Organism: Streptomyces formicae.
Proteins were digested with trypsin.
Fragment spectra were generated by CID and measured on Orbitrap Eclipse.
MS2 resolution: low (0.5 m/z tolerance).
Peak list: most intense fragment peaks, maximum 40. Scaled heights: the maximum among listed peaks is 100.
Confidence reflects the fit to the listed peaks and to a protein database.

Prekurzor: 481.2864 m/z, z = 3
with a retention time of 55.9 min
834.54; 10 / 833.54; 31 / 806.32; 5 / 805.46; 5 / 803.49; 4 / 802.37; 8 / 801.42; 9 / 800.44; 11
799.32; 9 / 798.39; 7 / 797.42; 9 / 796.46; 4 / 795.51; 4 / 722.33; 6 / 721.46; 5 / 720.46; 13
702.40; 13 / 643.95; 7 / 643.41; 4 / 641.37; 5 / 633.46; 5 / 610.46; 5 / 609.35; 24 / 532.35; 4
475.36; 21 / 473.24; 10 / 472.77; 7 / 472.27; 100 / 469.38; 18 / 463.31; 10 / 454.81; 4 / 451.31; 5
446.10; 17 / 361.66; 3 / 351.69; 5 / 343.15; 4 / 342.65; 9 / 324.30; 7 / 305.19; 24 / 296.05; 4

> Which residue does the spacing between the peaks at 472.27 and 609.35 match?
It works out to 137.08, which fits histidine (H) (residue mass 137.06).

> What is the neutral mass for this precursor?
From (m/z − 1.00728) × 3 we get 1440.837 Da.

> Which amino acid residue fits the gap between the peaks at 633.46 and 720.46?
The spacing comes out at 87.00. That corresponds to serine (S), residue mass 87.03.

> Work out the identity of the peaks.
y4 = 472.27, y5 +H = 609.35, y5(2+) = 305.19, y6(2+) +I = 361.66, b2 +[TMTpro]-LN = 532.35, b3 +T = 633.46, b4 +S = 720.46, b5 +I = 833.54, b4-18 = 702.40, precursor-18(3+) = 475.36, y5+i = 610.46, b4+i = 721.46, b5+i = 834.54

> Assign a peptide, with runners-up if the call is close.
1. [TMTpro]-LNTSIHPSIR - confident, 99%

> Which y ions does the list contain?
y4, y5 and y6.

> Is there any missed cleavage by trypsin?
No.

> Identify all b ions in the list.
b2, b3, b4 and b5.